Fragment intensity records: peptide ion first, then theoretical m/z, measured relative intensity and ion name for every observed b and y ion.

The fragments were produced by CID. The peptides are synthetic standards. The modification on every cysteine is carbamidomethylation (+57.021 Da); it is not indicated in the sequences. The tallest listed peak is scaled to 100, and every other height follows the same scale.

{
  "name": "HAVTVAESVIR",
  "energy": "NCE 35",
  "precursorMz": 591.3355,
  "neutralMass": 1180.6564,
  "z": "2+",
  "mz_values": [209.103, 288.203, 290.166, 308.172, 387.271, 409.219, 474.303, 508.288, 579.325, 603.346, 674.383, 708.367, 773.452, 795.400, 874.499, 894.468, 973.568, 1007.552, 1044.605],
  "intensity_values": [32, 2, 28, 15, 2, 5, 15, 10, 3, 10, 38, 6, 22, 2, 83, 2, 100, 4, 27],
  "annotation": ["b2", "y2", "b6²⁺", "b3", "y3", "b4", "y4", "b5", "b6", "y5", "y6", "b7", "y7", "b8", "y8", "b9", "y9", "b10", "y10"]
}

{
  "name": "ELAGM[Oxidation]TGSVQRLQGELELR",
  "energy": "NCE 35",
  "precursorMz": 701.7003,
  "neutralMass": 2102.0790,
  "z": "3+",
  "mz_values": [243.134, 288.203, 314.171, 417.246, 422.730, 479.272, 518.228, 530.330, 557.322, 573.782, 619.276, 621.352, 630.324, 659.372, 670.886, 676.297, 694.354, 714.402, 716.394, 742.913, 787.386, 793.436, 844.452, 862.398, 866.954, 895.465, 908.449, 930.983, 957.536, 990.456, 1241.696],
  "intensity_values": [4, 11, 2, 7, 2, 2, 2, 9, 31, 29, 2, 96, 11, 9, 16, 16, 5, 22, 40, 75, 4, 100, 22, 2, 16, 45, 7, 67, 9, 4, 4],
  "annotation": ["b2", "y2", "b3", "y3", "y7²⁺", "y8²⁺", "b5", "y4", "y9²⁺", "b11²⁺", "b6", "y10²⁺", "b12²⁺", "y5", "y11²⁺", "b7", "b13²⁺", "y12²⁺", "y6", "y13²⁺", "b15²⁺", "y14²⁺", "y7", "b9", "y15²⁺", "y16²⁺", "b17²⁺", "y17²⁺", "y8", "b10", "y10"]
}

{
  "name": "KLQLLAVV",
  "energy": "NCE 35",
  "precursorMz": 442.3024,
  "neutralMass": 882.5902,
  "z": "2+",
  "mz_values": [217.155, 242.186, 288.192, 334.229, 370.245, 383.763, 401.276, 483.329, 514.360, 596.413, 642.419, 667.450, 766.519],
  "intensity_values": [15, 1, 18, 6, 19, 78, 4, 5, 6, 43, 1, 48, 100],
  "annotation": ["y2", "b2", "y3", "b6²⁺", "b3", "b7²⁺", "y4", "b4", "y5", "b5", "y6", "b6", "b7"]
}

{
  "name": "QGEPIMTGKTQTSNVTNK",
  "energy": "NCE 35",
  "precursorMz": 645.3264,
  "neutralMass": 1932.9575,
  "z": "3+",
  "mz_values": [261.156, 315.130, 362.203, 461.272, 496.754, 560.801, 575.315, 589.312, 636.816, 639.836, 662.347, 705.356, 761.898, 763.394, 786.888, 810.425, 874.946, 891.453, 894.433, 903.457, 992.501],
  "intensity_values": [2, 11, 5, 2, 4, 4, 2, 16, 3, 55, 6, 27, 4, 13, 1, 100, 15, 5, 4, 5, 7],
  "annotation": ["y2", "b3", "y3", "y4", "y9²⁺", "y10²⁺", "y5", "y11²⁺", "b12²⁺", "y12²⁺", "y6", "y13²⁺", "y14²⁺", "y7", "b15²⁺", "y15²⁺", "y16²⁺", "y8", "b17²⁺", "y17²⁺", "y9"]
}

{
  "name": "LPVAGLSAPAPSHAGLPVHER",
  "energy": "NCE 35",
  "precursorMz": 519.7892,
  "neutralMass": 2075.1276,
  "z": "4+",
  "mz_values": [211.144, 221.114, 304.162, 310.213, 339.186, 381.250, 400.548, 438.271, 441.220, 456.577, 480.257, 508.275, 509.267, 540.289, 546.962, 551.355, 565.969, 589.648, 591.665, 599.833, 600.318, 622.671, 634.679, 635.836, 637.342, 638.387, 655.022, 663.862, 684.363, 709.424, 720.404, 763.397, 807.447, 848.450, 877.514, 878.484],
  "intensity_values": [3, 1, 1, 5, 2, 4, 24, 4, 6, 100, 15, 8, 4, 1, 2, 6, 6, 5, 3, 2, 31, 4, 1, 8, 7, 7, 5, 2, 51, 16, 9, 15, 2, 3, 3, 2],
  "annotation": ["b2", "y3²⁺", "y2", "b3", "y9³⁺", "b4", "y11³⁺", "b5", "y3", "y13³⁺", "y14³⁺", "y9²⁺", "y15³⁺", "y4", "y16³⁺", "b6", "y17³⁺", "y18³⁺", "b19³⁺", "b13²⁺", "y11²⁺", "y19³⁺", "b20³⁺", "y12²⁺", "y5", "b7", "y20³⁺", "b15²⁺", "y13²⁺", "b8", "b16²⁺", "y15²⁺", "y7", "y17²⁺", "b10", "y8"]
}

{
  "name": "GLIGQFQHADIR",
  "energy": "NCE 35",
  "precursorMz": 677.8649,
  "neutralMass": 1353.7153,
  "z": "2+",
  "mz_values": [284.197, 288.203, 341.218, 403.230, 441.235, 469.277, 474.267, 507.759, 534.267, 536.270, 590.809, 592.812, 611.326, 616.345, 649.354, 739.385, 744.404, 881.463, 886.453, 952.500, 1014.512, 1067.527, 1071.533, 1180.611],
  "intensity_values": [1, 68, 2, 5, 2, 3, 7, 2, 2, 16, 3, 18, 15, 4, 85, 12, 3, 8, 19, 7, 5, 100, 22, 6],
  "annotation": ["b3", "y2", "b4", "y3", "b8²⁺", "b5", "y4", "y8²⁺", "b10²⁺", "y9²⁺", "b11²⁺", "y10²⁺", "y5", "b6", "y11²⁺", "y6", "b7", "b8", "y7", "b9", "y8", "b10", "y9", "b11"]
}

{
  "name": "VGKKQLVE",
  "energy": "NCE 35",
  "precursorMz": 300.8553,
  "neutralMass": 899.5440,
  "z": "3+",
  "mz_values": [148.060, 157.097, 247.129, 271.176, 285.192, 327.719, 372.734, 377.253, 401.245, 654.430],
  "intensity_values": [15, 2, 2, 12, 56, 4, 1, 78, 100, 2],
  "annotation": ["y1", "b2", "y2", "b5²⁺", "b3", "b6²⁺", "y6²⁺", "b7²⁺", "y7²⁺", "b6"]
}